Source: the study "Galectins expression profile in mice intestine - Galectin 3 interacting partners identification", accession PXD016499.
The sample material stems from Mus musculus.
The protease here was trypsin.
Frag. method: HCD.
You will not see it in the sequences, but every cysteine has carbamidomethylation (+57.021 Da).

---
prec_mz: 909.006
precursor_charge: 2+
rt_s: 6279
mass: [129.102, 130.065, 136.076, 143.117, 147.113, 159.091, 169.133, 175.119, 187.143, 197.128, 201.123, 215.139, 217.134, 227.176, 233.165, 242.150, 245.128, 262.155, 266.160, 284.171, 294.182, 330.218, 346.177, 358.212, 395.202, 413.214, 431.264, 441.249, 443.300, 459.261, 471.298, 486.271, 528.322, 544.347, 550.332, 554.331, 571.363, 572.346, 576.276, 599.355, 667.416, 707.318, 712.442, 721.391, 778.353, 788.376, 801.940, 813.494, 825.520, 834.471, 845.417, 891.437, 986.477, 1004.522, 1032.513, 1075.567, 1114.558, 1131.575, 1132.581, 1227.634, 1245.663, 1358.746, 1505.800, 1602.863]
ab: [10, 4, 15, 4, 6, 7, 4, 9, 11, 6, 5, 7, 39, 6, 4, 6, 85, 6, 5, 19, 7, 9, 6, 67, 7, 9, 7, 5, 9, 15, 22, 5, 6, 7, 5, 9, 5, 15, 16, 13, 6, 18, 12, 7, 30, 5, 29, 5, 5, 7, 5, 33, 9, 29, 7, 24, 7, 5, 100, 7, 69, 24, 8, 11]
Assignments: 1132.581 (y10) | 245.128 (int. PF) | 1245.663 (y11) | 358.212 (int. PFI) | 217.134 (int. PF-CO) | 891.437 (y7) | 778.353 (y6) | 801.940 (y14^2) | 1004.522 (y8) | 1075.567 (y9) | 1358.746 (y12) | 471.298 (int. PFIL) | 284.171 (y2) | 707.318 (y5) | 576.276 (y4) | 572.346 (b5) | 459.261 (b4) | 136.076 (immonium Y) | 599.355 (int. PFILGA) | 187.143 (a2) | 1602.863 (y14) | 129.102 (y1-H2O) | 413.214 (y3) | 554.331 (b5-H2O) | 1505.800 (y13) | 395.202 (y3-H2O) | 215.139 (b2) | 1114.558 (y10-H2O) | 294.182 (b3-H2O) | 431.264 (a4) | 544.347 (a5) | 667.416 (b6-H2O) | 242.150 (int. LGA) | 346.177 (int. TPF) | 147.113 (y1) | 197.128 (b2-H2O) | 227.176 (int. IL) | 441.249 (b4-H2O) | 266.160 (y2-H2O) | 813.494 (b8)
Candidate: LTPFILGALIAMYEHK
Chance of being right: 99%
Other contenders: none close
Mods: none | Formula: C87H137N19O21S | Share of listed intensity explained: 84% | Backbone bonds with an ion: 14 of 15 | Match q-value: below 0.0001 | Protein: Glucose-6-phosphate isomerase (Gpi, P06745) | Organism: Mus musculus | Observed mass: 1815.997 Da | Stretches of unproven order: L1-T2